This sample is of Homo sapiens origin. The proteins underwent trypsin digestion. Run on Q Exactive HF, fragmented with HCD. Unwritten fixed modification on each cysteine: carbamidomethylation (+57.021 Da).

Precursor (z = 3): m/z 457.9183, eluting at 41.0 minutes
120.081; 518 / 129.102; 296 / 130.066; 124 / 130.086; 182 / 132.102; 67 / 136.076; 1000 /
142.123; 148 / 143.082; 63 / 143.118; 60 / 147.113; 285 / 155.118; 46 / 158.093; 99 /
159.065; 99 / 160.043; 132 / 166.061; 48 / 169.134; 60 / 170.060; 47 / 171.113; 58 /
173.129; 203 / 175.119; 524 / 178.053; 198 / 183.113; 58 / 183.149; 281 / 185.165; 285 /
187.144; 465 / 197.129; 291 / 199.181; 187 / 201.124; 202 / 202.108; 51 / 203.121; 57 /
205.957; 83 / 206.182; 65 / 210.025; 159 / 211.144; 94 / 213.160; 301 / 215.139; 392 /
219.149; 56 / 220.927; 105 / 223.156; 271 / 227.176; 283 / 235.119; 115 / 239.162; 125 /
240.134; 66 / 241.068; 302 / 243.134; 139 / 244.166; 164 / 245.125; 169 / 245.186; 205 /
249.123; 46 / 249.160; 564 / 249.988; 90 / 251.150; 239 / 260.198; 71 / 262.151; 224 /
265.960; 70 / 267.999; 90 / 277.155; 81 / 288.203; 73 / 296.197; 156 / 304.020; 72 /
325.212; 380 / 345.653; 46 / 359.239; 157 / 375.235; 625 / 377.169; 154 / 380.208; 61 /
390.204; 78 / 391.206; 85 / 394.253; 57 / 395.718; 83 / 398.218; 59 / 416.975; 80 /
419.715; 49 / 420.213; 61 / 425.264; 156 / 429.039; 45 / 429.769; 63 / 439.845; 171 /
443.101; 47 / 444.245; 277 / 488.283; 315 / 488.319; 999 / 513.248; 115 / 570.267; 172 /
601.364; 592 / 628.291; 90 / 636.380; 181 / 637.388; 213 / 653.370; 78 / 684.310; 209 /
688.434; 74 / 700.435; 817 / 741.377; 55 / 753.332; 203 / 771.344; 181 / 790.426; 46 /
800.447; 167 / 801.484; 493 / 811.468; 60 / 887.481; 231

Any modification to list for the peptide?
No, none.

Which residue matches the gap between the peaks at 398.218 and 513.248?
Gap: 115.030 | Match: aspartate (D) | Residue mass: 115.027

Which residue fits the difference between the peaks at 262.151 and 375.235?
Observed difference: 113.084. Matching residue: leucine or isoleucine (L/I). Residue mass: 113.084.

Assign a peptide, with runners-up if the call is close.
- HIFDGNSLLLSR (prob. 99%)

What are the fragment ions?
y1 175.119
y2 262.151
y3 375.235
y4 488.319
y6 688.434
b2 251.150
b3 398.218
b4 513.248
b5 570.267
b6 684.310
b7 771.344
y1-NH3 158.093
y2-NH3 245.125
b3-H2O 380.208
b7-H2O 753.332
b7-H2O++ 377.169
a2 223.156
immonium F 120.081